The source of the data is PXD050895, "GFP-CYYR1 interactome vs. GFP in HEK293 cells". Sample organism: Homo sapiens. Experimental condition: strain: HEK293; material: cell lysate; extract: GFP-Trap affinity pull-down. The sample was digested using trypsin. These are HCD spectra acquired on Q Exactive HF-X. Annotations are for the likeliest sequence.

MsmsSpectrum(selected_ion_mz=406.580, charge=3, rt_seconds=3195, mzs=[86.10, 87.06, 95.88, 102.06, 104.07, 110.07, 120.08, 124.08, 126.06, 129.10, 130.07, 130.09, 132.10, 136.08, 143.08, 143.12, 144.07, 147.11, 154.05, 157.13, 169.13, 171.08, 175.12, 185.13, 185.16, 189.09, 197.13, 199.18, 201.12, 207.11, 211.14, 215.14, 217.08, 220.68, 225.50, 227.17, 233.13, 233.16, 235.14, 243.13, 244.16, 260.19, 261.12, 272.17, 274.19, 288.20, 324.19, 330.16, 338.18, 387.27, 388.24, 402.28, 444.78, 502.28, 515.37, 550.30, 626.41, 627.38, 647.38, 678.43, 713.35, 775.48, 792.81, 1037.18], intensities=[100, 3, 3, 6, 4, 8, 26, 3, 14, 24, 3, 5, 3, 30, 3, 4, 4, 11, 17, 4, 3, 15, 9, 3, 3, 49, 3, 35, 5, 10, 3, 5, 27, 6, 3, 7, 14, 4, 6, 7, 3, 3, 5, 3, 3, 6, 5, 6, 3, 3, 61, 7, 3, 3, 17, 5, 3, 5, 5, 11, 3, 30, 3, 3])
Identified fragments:
147.11	y1
402.28	y3
515.37	y4
678.43	y5
775.48	y6
388.24	y6(2+)
444.78	y7(2+)
217.08	b2
330.16	b3
129.10	y1-18
130.09	y1-17
189.09	a2
199.18	int LI-28
211.14	int IP
215.14	int EL-28
227.17	int LI
233.13	int PY-28
243.13	int EL
261.12	int PY
86.10	immonium L/I
102.06	immonium E
136.08	immonium Y
Rank 1: SELIPYLVRK
Match probability: 99%
Other contenders: none
Modified residues: none
Calculated monoisotopic mass: 1216.7180 Da
Share of listed intensity explained: 67%
Cleavages seen: 7 of 9
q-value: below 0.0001
Protein: Translation initiation factor eIF2B subunit gamma (EIF2B3, Q9NR50)
Species: Homo sapiens
Order taken from the database: S1-E2, V8-R9